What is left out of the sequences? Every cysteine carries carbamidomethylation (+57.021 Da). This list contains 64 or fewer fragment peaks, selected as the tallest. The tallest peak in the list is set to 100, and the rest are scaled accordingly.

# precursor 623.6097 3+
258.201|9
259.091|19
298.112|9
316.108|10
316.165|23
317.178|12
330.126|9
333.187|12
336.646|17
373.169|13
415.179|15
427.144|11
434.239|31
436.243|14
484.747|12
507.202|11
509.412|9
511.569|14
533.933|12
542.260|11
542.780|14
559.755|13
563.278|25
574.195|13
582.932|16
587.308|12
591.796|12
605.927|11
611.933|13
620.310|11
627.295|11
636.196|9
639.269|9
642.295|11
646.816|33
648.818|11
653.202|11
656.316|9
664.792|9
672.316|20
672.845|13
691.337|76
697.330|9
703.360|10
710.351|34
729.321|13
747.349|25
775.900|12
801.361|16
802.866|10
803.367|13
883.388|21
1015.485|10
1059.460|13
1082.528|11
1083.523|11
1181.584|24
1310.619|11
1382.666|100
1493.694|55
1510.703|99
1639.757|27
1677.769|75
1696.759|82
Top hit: DGGEEAEVDKEFETWK
Estimated probability: 99%
Modified residues: none
Error: -2.1 ppm
Share of listed intensity explained: 48%
Cleavages seen: 11 of 15
Precursor neutral mass: 1867.807 Da
Residues whose order the peaks leave open: D1-G2, D9-E11, W15-K16
Peak labels: 333.187 is y(2)+, 434.239 is y(3)+, 563.278 is y(4)+, 710.351 is y(5)+, 1082.528 is y(8)+, 1181.584 is y(9)+, 1310.619 is y(10)+, 691.337 is y(11)++, 1510.703 is y(12)+, 1639.757 is y(13)+, 1696.759 is y(14)+, 316.165 is y(2)-NH3+, 646.816 is y(10)-H2O++, 1493.694 is y(12)-NH3+, 747.349 is y(12)-NH3++, 507.202 is b(10)-NH3++, 259.091 is int EE, 373.169 is int DKE, 415.179 is int AEVD, 1083.523 is y(8)+ isotope

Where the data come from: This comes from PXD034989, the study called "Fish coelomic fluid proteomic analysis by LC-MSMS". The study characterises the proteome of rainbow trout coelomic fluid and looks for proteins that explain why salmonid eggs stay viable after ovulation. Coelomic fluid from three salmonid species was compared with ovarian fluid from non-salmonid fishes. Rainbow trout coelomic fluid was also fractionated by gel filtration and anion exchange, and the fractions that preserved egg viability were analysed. For digestion, trypsin was used. Instrument for these spectra: timsTOF Pro.